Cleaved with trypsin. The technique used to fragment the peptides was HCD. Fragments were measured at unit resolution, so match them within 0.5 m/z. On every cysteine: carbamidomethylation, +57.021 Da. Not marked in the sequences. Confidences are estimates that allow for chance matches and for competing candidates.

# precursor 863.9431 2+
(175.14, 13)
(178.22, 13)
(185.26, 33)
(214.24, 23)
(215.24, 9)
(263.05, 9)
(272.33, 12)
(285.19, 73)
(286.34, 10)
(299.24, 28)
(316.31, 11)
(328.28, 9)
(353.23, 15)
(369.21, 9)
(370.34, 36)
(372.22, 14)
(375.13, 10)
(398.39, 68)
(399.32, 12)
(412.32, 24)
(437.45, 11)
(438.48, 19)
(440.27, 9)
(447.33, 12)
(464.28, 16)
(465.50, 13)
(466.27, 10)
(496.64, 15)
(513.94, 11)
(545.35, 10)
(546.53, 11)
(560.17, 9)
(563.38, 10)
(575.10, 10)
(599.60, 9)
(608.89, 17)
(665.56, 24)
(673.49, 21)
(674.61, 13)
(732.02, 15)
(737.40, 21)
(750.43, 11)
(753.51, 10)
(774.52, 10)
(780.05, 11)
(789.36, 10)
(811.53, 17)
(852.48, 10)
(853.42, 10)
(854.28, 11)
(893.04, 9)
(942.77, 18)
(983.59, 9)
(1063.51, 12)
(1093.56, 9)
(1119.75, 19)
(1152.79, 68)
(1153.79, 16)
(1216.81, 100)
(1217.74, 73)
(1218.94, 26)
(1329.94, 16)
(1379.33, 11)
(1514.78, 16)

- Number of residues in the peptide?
  Peptide length = 17 residues.

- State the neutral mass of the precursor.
  From (m/z − 1.00728) × 2 we get 1725.872 Da.

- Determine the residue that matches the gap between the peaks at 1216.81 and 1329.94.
  With a residue mass of 113.08, leucine or isoleucine (L/I) matches the gap of 113.13.

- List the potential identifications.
  VNAIIPGPIDGTEGM[Oxidation]AR [secure]

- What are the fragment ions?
  175.14  y1
214.24  b2
285.19  b3
370.34  a4
398.39  b4
399.32  b4 13C
608.89  y12(2+)
665.56  b7
737.40  y7
852.48  y8
1119.75  y11
1216.81  y12
1217.74  y12 13C
1329.94  y13

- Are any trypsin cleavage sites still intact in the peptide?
  No missed cleavages.